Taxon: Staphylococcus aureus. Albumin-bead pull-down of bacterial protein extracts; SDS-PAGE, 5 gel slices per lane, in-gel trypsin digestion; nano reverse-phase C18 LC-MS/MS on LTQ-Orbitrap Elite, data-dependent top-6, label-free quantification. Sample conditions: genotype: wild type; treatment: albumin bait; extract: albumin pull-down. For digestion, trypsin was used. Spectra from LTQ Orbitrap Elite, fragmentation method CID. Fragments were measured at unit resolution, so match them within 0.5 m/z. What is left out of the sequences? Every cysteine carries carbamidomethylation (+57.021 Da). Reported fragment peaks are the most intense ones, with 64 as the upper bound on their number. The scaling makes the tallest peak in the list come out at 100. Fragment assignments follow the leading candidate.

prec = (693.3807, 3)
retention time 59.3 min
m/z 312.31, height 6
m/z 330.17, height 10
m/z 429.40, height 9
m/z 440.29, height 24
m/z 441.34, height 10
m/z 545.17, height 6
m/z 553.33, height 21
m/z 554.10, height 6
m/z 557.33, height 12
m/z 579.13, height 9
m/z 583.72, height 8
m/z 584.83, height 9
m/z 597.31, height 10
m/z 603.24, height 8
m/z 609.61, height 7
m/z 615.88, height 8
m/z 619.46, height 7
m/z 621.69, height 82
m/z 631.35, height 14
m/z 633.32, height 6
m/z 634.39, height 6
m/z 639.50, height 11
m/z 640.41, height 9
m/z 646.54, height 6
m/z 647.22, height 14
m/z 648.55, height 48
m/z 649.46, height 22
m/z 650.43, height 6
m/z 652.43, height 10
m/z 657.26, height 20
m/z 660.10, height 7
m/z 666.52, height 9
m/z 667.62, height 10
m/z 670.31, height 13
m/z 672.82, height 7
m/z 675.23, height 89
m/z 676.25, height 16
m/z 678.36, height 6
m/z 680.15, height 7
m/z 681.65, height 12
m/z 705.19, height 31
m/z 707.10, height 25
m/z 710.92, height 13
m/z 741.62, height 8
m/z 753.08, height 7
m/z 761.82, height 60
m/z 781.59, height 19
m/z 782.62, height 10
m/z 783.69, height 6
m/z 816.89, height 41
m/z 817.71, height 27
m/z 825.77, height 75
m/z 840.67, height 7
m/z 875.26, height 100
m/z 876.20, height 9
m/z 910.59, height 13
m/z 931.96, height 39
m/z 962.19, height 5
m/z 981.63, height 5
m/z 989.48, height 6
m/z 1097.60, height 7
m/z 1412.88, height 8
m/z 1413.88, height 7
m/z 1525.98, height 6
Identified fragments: 330.17 y5^2; 648.55 y11^2; 705.19 y12^2; 761.82 y13^2; 825.77 y14^2; 931.96 y16^2; 621.69 y16^3; 429.40 b4; 557.33 b5; 670.31 b6; 639.50 y11-18^2; 652.43 b6-18; 672.82 b12-18^2
Shortlist:
  DTPDKIIKNSLHGLIEER	0.90
Chemical formula: C90H152N26O30; Calculated mass: 2077.1168 Da; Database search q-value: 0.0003; Neutral mass: 2077.120 Da; Order taken from the database: D1-T2, P3-D4, K8-G13, L14-R18